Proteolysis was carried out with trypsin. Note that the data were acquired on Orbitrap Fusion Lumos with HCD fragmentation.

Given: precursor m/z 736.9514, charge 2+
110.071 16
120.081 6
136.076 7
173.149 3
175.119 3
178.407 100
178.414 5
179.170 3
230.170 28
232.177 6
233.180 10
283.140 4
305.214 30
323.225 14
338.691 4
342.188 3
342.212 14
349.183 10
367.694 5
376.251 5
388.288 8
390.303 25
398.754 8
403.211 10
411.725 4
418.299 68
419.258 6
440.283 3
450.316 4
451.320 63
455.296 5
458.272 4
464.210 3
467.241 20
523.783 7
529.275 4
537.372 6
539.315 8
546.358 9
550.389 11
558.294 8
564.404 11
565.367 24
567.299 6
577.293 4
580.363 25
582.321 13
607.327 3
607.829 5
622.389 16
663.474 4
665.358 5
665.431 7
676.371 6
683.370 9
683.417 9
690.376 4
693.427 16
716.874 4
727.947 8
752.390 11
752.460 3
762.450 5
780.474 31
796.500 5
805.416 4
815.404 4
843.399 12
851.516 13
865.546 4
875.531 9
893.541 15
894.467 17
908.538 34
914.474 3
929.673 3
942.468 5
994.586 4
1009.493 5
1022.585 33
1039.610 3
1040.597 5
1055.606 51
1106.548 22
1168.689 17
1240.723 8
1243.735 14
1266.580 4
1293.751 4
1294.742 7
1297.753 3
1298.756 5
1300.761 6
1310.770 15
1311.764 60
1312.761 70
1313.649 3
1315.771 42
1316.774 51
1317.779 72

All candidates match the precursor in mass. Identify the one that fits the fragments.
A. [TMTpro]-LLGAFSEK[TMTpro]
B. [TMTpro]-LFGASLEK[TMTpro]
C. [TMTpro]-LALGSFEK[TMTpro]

Answer B: [TMTpro]-LFGASLEK[TMTpro]. How many b and y ions match? 6 for A, 12 for B and 6 for C.

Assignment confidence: probable, 95%
Interpreted peaks:
m/z 418.299: b1
m/z 451.320: y1
m/z 1055.606: y7
m/z 908.538: y6
m/z 1022.585: b7
m/z 780.474: y4
m/z 305.214: cleaved tag
m/z 390.303: a1
m/z 580.363: y2
m/z 565.367: b2
m/z 693.427: b4
m/z 622.389: b3
m/z 893.541: b6
m/z 851.516: y5
m/z 875.531: b6-H2O
m/z 727.947: prec-H2O²⁺
m/z 665.431: a4
m/z 537.372: a2
m/z 120.081: imm. F
m/z 762.450: b5-H2O
m/z 994.586: a7
m/z 865.546: a6